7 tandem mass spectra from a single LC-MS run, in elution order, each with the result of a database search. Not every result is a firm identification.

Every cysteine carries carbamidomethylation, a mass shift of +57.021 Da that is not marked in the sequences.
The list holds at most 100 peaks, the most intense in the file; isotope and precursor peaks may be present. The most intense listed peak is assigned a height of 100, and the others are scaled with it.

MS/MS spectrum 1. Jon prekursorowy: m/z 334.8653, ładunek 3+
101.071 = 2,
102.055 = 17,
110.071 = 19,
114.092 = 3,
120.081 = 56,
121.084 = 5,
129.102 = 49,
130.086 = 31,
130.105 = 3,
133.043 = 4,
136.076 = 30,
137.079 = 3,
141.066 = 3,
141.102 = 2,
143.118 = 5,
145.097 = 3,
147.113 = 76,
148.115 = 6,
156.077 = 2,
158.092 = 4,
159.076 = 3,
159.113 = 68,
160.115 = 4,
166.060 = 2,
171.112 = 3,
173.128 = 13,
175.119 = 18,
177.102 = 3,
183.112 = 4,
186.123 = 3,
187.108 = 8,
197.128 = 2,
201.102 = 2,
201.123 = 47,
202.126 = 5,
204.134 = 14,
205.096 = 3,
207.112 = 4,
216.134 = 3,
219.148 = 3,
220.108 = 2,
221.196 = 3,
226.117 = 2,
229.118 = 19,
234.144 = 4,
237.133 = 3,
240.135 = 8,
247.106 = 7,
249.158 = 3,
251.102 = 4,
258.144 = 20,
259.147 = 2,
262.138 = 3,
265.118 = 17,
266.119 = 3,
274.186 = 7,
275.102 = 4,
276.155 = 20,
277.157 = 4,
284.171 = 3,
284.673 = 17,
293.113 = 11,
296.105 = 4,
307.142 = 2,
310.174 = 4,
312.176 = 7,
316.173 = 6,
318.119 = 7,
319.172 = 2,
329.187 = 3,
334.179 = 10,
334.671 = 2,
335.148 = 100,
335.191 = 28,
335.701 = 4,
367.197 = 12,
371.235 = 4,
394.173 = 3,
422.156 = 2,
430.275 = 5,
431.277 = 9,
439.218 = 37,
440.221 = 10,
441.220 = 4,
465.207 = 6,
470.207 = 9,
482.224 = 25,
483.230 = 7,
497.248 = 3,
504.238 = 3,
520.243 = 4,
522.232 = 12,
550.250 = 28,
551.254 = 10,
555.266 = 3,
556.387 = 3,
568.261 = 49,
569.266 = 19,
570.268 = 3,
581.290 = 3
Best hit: no confident match

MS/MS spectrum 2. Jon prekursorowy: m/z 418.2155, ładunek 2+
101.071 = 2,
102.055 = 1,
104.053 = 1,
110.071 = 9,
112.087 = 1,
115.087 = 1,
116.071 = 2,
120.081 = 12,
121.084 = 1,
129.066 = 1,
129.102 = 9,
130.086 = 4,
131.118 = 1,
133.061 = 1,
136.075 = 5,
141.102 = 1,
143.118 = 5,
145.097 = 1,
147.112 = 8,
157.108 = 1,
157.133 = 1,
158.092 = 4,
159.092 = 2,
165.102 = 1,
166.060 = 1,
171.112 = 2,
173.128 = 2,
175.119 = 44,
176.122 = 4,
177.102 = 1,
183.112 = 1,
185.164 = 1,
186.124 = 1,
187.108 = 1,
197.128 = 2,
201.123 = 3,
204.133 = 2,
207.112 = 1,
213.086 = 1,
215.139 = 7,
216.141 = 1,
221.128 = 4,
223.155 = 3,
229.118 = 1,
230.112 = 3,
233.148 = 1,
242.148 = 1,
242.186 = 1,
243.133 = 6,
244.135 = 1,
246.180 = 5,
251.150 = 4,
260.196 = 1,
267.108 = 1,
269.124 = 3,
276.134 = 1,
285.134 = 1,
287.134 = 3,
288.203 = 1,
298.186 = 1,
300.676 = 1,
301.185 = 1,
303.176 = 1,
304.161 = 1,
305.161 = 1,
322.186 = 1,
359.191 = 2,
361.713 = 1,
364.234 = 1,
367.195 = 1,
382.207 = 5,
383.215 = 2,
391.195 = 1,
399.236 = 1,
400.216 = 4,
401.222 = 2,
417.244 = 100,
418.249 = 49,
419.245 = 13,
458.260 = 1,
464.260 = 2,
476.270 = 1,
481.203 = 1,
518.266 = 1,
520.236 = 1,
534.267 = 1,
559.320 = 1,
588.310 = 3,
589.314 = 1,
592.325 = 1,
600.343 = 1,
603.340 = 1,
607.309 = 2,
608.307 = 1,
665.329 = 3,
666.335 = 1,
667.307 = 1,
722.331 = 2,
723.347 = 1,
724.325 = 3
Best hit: LDMTEVK - 0.70
Fragment ions: y1 147.112 | y2 246.180 | y4 476.270 | y5 607.309 | y5++ 304.161 | y6 722.331 | b2 229.118 | y1-H2O 129.102 | y1-NH3 130.086 | y4-H2O 458.260 | a2 201.123 | immonium E 102.055 | immonium M 104.053 | y5 13C 608.307

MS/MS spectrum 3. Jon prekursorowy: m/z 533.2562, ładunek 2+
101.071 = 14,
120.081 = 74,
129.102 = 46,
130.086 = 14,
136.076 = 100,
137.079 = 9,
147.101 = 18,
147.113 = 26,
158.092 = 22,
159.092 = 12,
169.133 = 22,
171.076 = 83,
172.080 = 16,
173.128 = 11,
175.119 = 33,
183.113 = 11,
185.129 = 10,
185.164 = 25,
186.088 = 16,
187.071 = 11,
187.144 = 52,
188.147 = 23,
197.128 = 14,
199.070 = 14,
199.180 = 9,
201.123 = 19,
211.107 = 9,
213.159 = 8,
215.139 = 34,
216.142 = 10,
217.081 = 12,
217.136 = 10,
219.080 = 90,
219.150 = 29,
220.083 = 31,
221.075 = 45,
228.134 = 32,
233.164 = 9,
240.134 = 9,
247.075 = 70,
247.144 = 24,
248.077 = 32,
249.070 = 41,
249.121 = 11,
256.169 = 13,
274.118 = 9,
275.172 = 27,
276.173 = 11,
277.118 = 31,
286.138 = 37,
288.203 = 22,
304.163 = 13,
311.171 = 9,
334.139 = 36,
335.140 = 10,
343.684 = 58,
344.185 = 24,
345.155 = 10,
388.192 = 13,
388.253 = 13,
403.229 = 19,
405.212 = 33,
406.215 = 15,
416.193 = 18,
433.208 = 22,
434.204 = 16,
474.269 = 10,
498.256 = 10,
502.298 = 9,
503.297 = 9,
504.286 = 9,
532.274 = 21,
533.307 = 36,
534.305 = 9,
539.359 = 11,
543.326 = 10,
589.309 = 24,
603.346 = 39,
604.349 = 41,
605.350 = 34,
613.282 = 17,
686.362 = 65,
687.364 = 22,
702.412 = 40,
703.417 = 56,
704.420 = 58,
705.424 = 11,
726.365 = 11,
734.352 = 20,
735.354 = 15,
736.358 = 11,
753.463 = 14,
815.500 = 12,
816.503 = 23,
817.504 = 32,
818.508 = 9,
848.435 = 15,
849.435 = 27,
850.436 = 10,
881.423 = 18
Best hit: ESYPWVER - 0.95
Mods: none; Matched intensity: 18%; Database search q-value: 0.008
Fragment ions: y1 175.119 | y2 304.163 | y3 403.229 | y4 589.309 | y5 686.362 | y5++ 343.684 | b2 217.081 | y1-NH3 158.092 | b2-H2O 199.070 | immonium Y 136.076 | immonium W 159.092 | immonium Y 13C 137.079 | y5++ 13C 344.185 | y5 13C 687.364

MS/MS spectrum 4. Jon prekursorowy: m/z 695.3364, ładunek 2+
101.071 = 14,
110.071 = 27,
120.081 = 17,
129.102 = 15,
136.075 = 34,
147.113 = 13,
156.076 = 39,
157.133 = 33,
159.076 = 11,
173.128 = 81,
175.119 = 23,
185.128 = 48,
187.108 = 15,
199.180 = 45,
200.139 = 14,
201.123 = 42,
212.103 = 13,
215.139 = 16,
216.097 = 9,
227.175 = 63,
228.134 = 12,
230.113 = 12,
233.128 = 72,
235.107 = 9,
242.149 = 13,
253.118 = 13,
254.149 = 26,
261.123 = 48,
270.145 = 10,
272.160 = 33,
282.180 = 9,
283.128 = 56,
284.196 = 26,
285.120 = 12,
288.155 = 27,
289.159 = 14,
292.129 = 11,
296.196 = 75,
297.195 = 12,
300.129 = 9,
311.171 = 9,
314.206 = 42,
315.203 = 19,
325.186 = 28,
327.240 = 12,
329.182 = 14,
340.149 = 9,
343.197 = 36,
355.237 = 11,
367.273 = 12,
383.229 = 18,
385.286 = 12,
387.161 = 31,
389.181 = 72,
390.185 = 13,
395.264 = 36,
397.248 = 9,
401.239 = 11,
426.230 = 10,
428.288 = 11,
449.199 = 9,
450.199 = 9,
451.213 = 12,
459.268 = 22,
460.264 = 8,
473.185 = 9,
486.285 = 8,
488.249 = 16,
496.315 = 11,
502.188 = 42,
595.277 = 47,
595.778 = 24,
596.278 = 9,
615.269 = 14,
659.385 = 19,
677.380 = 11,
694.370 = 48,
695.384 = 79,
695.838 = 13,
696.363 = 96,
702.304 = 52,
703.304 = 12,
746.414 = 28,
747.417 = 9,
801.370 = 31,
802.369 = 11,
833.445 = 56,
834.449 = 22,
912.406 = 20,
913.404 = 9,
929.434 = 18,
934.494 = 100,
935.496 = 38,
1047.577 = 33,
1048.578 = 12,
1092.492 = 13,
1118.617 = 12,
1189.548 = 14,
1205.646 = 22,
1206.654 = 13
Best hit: not identified

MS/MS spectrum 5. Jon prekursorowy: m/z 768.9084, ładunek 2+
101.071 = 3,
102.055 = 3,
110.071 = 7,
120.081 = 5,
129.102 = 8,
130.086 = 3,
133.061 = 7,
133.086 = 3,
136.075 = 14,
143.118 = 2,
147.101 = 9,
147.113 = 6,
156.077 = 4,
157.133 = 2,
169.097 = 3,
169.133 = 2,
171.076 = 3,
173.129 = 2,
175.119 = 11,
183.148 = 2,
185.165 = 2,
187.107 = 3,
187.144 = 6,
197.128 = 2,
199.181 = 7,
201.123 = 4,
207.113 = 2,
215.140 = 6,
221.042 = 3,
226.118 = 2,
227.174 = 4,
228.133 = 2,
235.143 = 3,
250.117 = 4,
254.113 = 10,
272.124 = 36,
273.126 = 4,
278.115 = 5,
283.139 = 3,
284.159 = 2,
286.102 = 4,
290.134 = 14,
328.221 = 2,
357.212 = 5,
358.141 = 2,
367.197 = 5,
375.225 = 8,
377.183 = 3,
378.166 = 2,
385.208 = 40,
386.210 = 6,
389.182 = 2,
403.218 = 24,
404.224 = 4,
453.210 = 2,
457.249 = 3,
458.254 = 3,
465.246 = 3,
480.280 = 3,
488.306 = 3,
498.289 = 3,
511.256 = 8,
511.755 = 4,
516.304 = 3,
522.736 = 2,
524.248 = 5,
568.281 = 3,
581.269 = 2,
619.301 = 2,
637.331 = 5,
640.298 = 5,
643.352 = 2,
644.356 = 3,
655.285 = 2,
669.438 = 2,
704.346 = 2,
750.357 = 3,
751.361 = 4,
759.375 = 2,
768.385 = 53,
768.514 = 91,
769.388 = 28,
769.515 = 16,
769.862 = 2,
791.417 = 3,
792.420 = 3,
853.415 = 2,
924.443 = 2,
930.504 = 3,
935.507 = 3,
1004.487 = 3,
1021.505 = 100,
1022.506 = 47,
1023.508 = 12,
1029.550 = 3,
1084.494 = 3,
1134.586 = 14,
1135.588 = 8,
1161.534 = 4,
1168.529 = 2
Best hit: STTIIPANVSSYQR - 0.90
Mods: none; Matched intensity: 51%; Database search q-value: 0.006
Fragment ions: y1 175.119 | y5 640.298 | y7 853.415 | y8 924.443 | y9 1021.505 | y9++ 511.256 | y10 1134.586 | b3 290.134 | b4 403.218 | b5 516.304 | y9-NH3 1004.487 | b2-H2O 171.076 | b3-H2O 272.124 | b4-H2O 385.208 | b5-H2O 498.289 | a4 375.225 | a5 488.306 | PA internal 169.097 | VS internal 187.107 | TI-CO internal 187.144 | TI-H2O internal 197.128 | II-CO internal 199.181 | TI internal 215.140 | II internal 227.174 | PAN internal 283.139 | TII internal 328.221 | immonium Q 101.071 | immonium Y 136.075 | b3-H2O 13C 273.126 | b4-H2O 13C 386.210 | b4 13C 404.224 | y9++ 13C 511.755 | y9 13C 1022.506 | y9 13C2 1023.508 | y10 13C 1135.588

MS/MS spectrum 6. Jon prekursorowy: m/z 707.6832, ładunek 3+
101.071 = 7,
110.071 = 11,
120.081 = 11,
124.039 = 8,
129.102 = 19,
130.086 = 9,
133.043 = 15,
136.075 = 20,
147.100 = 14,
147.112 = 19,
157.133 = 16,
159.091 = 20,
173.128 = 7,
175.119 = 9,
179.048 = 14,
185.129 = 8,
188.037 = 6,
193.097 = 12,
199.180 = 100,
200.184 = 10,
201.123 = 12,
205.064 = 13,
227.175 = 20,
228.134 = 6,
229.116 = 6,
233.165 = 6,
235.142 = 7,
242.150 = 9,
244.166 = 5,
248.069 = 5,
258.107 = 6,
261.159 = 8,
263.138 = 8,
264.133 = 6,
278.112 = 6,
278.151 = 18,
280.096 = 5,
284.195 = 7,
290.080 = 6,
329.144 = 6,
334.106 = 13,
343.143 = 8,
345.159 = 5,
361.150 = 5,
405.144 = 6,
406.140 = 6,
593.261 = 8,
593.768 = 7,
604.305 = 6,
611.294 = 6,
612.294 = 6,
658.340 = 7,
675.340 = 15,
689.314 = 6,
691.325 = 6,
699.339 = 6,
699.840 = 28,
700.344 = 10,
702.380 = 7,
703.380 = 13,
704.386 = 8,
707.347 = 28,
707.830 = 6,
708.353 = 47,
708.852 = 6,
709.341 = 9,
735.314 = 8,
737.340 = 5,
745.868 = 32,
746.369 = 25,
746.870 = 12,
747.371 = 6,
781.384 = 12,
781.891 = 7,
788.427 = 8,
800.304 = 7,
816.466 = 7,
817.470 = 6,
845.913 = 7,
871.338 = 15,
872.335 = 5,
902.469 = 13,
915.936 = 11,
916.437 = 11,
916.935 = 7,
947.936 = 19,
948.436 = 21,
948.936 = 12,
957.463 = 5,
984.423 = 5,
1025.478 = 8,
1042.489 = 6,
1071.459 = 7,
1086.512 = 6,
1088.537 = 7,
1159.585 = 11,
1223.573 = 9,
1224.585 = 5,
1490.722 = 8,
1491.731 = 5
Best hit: unassigned

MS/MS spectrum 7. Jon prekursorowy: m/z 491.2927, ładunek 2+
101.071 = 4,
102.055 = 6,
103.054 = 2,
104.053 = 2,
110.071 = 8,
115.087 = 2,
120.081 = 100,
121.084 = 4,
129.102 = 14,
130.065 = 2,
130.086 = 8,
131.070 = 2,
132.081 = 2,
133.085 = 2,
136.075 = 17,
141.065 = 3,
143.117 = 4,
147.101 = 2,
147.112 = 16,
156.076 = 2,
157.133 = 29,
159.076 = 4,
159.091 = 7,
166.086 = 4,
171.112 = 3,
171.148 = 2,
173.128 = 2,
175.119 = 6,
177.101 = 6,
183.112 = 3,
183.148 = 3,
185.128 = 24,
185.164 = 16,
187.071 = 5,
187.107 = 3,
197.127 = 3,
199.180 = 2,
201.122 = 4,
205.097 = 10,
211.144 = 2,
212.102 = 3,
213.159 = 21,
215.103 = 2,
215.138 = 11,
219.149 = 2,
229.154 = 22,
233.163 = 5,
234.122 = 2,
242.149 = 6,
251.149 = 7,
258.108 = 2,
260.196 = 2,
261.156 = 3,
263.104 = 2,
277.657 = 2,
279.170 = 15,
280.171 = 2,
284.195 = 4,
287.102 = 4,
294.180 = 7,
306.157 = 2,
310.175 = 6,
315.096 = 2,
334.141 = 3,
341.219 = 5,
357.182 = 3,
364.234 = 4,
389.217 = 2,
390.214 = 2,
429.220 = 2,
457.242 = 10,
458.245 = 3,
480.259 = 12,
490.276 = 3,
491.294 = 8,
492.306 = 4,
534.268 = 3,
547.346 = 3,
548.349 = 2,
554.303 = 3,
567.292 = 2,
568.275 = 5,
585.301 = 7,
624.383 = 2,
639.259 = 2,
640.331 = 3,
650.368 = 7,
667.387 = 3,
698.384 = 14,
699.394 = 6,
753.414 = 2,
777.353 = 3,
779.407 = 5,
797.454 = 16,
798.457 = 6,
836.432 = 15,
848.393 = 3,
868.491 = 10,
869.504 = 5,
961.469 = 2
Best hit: LAVLQFYK - 0.98
Mods: none; Matched intensity: 55%; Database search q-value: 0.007
Fragment ions: y1 147.112 | y2 310.175 | y3 457.242 | y4 585.301 | y5 698.384 | y6 797.454 | y7 868.491 | b2 185.128 | b3 284.195 | y1-H2O 129.102 | y1-NH3 130.086 | y4-H2O 567.292 | y4-NH3 568.275 | a2 157.133 | precursor++ 491.294 | AV-CO internal 143.117 | AV internal 171.112 | VL-CO internal 185.164 | VL internal 213.159 | LQ internal 242.149 | VLQ internal 341.219 | LQF internal 389.217 | immonium Q 101.071 | immonium F 120.081 | immonium Y 136.075 | immonium F 13C 121.084 | y3 13C 458.245 | y5 13C 699.394 | y6 13C 798.457
Likely also present: FGEAVWFK [z=2] - b2 205.097 | y2 294.180 | b3 334.141 | y3 480.259 | y5 650.368 | y6 779.407 | y7 836.432

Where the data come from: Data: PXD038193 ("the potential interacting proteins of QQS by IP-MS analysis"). This sample is of Arabidopsis thaliana origin. The study looks for proteins that interact with QQS in Arabidopsis anthers at flower stages 12-15. Anthers from plants overexpressing tagged QQS (35S:QQS-Flag or 35S:QQS-GFP) and from wild type were immunoprecipitated with anti-FLAG or anti-GFP and analysed by MS. Wild type serves as the background control for each tag. Experimental condition: material: anthers; time: flower stage 12-15; genotype: QQS overexpression (35S:QQS-GFP); extract: anti-GFP immunoprecipitation. Cleavage enzyme: trypsin. The fragmentation method was HCD, and the measurements were made on LTQ.